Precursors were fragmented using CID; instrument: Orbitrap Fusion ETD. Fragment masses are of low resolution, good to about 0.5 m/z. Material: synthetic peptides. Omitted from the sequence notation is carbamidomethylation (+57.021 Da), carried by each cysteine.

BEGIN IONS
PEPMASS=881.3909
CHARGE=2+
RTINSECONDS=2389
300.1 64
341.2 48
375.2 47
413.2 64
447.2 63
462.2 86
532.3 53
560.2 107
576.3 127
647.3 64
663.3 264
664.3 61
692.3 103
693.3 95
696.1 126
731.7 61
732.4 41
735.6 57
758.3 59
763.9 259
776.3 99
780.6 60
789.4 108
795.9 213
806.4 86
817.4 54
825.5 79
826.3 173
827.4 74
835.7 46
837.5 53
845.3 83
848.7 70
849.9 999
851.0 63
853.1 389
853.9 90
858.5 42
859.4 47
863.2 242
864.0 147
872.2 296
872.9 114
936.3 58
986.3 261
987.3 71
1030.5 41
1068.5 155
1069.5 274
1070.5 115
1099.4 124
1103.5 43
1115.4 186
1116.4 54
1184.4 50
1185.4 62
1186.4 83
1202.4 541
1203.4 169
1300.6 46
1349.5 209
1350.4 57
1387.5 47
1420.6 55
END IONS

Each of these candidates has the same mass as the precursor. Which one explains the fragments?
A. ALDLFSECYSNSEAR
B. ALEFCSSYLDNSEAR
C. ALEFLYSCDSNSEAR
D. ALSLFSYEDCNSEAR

Selected: A, ALDLFSECYSNSEAR. b and y ions matched: 21 for A, 7 for B, 9 for C and 9 for D.

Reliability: 0.99
Labelled peaks:
| m/z | ion |
|---|---|
| 1202.4 | y(10) |
| 872.2 | precursor-H2O++ |
| 663.3 | y(6) |
| 986.3 | y(8) |
| 1349.5 | y(11) |
| 1115.4 | y(9) |
| 826.3 | y(7) |
| 1203.4 | y(10) isotope |
| 576.3 | y(5) |
| 1099.4 | b(9) |
| 789.4 | y(13)++ |
| 560.2 | b(5) |
| 776.3 | b(7) |
| 462.2 | y(4) |
| 1186.4 | b(10) |
| 827.4 | y(7) isotope |
| 987.3 | y(8) isotope |
| 413.2 | b(4) |
| 300.1 | b(3) |
| 647.3 | b(6) |
| 1185.4 | y(10)-NH3 |
| 664.3 | y(6) isotope |
| 758.3 | b(7)-H2O |
| 936.3 | b(8) |
| 1350.4 | y(11) isotope |
| 1116.4 | y(9) isotope |
| 532.3 | a(5) |
| 1184.4 | y(10)-H2O |
| 1387.5 | b(12) |
| 375.2 | y(3) |
| 1300.6 | b(11) |